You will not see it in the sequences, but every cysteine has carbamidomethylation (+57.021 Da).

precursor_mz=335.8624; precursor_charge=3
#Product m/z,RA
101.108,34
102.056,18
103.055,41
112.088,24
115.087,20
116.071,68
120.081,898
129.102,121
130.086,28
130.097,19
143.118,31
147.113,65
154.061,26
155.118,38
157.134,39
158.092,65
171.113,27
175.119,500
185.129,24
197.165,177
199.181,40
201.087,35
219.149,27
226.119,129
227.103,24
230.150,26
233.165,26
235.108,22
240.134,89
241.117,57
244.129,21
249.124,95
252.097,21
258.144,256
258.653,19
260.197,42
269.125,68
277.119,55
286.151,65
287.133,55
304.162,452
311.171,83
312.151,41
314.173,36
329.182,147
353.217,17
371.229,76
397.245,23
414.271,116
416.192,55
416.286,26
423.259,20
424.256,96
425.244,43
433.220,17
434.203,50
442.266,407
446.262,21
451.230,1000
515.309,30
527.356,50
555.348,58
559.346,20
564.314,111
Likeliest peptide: KEALLFER, probability 99%
Chemical formula: C46H76N12O13 | Monoisotopic mass: 1004.5655 Da | Mass error: -0.1 ppm | Intensity explained: 80% | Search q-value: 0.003 | Protein match: Small ribosomal subunit protein uS2 (rpsB, Q2SWZ8) | Neutral mass: 1004.565 Da | Stretches of unproven order: K1-E2
Peak assignments:
101.11: a1+
102.06: imm(E)
112.09: imm(R-NH3)
120.08: imm(F)
157.13: internal AL-CO
158.09: y1-NH3+
175.12: y1+
185.13: internal AL
201.09: internal EA
226.12: y3++
230.15: a2+
240.13: b2-H2O+
241.12: b2-NH3+
249.12: internal FE-CO
258.14: b2+
277.12: internal FE
286.15: y2-H2O+
287.13: y2-NH3+
304.16: y2+
311.17: b3-H2O+
314.17: internal EAL
329.18: b3+
414.27: a4+
424.26: b4-H2O+
425.24: b4-NH3+
433.22: y3-H2O+
434.20: y3-NH3+
442.27: b4+
451.23: y3+
527.36: a5+
555.35: b5+
564.31: y4+

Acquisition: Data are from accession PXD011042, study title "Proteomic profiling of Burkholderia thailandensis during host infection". Organisms in this study: Homo sapiens and Burkholderia thailandensis. Sample details: extract: total lysate (input); fraction: gel band 9. Protein digestion was performed with trypsin. The data come from Q Exactive.